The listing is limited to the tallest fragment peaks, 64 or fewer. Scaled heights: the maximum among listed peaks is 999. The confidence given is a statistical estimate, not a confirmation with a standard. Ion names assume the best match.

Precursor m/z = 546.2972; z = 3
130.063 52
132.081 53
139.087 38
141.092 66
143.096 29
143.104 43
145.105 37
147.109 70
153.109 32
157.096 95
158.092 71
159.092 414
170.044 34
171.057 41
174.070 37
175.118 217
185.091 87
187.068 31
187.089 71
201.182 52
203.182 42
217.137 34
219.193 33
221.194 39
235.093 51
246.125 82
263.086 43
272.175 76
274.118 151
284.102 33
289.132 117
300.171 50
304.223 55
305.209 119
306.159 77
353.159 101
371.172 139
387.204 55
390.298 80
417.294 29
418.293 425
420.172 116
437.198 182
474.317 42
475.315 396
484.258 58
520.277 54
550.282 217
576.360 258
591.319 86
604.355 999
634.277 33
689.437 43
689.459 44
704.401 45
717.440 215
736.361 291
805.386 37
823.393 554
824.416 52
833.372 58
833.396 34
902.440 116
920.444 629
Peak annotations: y1 = 175.12; y2 = 306.16; y3 = 437.20; y4 = 550.28; y5 = 736.36; y6 = 823.39; y7 = 920.44; b1 = 418.29; b2 = 475.32; b3 = 604.36; b4 = 717.44; y1-17 = 158.09; y2-17 = 289.13; y3-17 = 420.17; y6-18 = 805.39; y7-18 = 902.44; a1 = 390.30; a3 = 576.36; PS-28 internal = 157.10; PS internal = 185.09; GE internal = 187.07; MM-28 internal = 235.09; SW-28 internal = 246.13; MM internal = 263.09; WI-28 internal = 272.18; SW internal = 274.12; WI internal = 300.17; PSW-18 internal = 353.16; PSW internal = 371.17; SWI internal = 387.20; immonium W = 159.09; whole tag = 305.21
Possible peptides: {"[iTRAQ8plex]-LGELPSWIMMR": "secure"}
PTMs: an iTRAQ 8-plex tag on the N-terminus | Formula: C67[13C]7H121N18[15N]O18S2 | Monoisotopic mass: 1635.8784 Da | Error: -5.2 ppm | Explained intensity: 82% | Bond coverage: 10 of 10 | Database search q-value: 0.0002 | Source protein: ATP synthase F(0) complex subunit f, mitochondrial (Atp5mf, P56135) | Protein positions: 17-27 | Taxon: Mus musculus | Neutral mass: 1635.870 Da

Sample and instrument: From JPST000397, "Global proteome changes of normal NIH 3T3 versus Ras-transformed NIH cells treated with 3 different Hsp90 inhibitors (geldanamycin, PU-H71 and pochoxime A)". Source organism: Mus musculus. enzyme=trypsin. Instrument: TripleTOF 5600.